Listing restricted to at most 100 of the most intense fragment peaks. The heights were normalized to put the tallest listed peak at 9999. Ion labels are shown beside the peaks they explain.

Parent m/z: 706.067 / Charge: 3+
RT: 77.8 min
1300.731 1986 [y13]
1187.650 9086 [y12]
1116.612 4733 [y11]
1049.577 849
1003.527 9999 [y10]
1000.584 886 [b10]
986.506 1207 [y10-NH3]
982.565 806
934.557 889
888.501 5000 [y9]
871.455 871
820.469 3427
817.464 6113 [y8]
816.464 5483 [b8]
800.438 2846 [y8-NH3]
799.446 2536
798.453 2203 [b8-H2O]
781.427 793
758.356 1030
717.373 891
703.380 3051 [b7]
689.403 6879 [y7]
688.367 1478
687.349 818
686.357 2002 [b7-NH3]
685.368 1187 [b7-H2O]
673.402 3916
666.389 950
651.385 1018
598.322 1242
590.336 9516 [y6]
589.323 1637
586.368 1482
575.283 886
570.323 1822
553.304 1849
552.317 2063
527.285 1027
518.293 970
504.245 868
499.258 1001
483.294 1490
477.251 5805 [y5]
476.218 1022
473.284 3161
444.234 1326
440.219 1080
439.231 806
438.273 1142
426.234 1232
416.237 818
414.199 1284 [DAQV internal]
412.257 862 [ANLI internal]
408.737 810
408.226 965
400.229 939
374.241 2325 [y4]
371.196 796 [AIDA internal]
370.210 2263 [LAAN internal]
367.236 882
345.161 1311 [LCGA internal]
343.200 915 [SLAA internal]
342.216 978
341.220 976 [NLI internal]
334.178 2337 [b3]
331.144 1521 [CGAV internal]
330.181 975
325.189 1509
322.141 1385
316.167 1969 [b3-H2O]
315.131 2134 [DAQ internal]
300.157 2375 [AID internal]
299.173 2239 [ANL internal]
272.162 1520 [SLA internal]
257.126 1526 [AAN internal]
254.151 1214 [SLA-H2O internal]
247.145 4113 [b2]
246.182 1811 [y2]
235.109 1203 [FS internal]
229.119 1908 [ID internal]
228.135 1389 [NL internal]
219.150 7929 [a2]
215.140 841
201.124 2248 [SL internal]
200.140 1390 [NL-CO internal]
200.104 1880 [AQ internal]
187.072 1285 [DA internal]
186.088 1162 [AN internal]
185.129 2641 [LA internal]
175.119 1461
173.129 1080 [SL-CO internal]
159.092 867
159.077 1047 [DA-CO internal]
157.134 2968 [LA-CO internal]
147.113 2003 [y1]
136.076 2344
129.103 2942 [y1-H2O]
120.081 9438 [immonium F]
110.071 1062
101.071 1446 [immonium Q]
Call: VFSLAANLIAIDAQVLCGAVK, almost certain
Chemical formula: C96H162N24O27S | Organism: Zalophus californianus

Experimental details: The sample material stems from Zalophus californianus. Re-analysis of undepleted plasma from California sea lions with or without chronic domoic acid toxicosis, to find candidate protein markers of the disease. 31 plasma samples (14 with toxicosis, 17 without) were analysed in randomized order by label-free shotgun proteomics, with a pooled sample as technical replicate. Peptides were generated by digestion with trypsin. Instrument: Orbitrap Fusion Lumos.